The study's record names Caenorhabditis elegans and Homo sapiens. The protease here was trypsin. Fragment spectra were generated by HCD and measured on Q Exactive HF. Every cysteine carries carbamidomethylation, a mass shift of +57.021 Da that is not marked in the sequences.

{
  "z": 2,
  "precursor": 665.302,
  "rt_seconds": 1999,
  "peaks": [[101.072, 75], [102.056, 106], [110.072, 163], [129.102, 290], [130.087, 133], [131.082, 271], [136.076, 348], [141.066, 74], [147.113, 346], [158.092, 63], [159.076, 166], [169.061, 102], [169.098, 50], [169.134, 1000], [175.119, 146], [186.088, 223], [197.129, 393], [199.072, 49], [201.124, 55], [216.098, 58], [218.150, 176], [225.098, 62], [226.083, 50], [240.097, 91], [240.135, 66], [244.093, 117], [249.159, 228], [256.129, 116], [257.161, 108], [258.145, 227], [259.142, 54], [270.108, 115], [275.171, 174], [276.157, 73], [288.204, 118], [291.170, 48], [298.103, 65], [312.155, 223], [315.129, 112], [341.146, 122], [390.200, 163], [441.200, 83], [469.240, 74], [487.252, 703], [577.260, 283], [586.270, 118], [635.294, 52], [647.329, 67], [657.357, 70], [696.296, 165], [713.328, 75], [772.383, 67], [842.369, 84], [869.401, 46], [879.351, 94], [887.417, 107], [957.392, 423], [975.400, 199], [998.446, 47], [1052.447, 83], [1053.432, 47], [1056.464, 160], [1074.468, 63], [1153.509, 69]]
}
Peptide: ANEQDDGLPGDAK 99%
Molecular formula: C53H84N16O24
Protein: Aldose 1-epimerase (C01B4.6, G5ECR6)
Location: 119-131
Taxon: Caenorhabditis elegans
Order not shown by the fragments: A1-N2, G7-L8, G10-D11
Fragment ions: y5 (487.252); y1 (147.113); y1-H2O (129.102); b2 (186.088); y2 (218.150); y4 (390.200); y1-NH3 (130.087); PGDA internal (341.146); GDA internal (244.093); PGD internal (270.108); b3 (315.129); y9 (887.417); immonium E (102.056); b2-NH3 (169.061); immonium Q (101.072); y5-H2O (469.240); y7 (657.357); y8 (772.383); b3-NH3 (298.103); a2 (158.092); y2-NH3 (201.124); y10-NH3 (998.446); y9-H2O (869.401)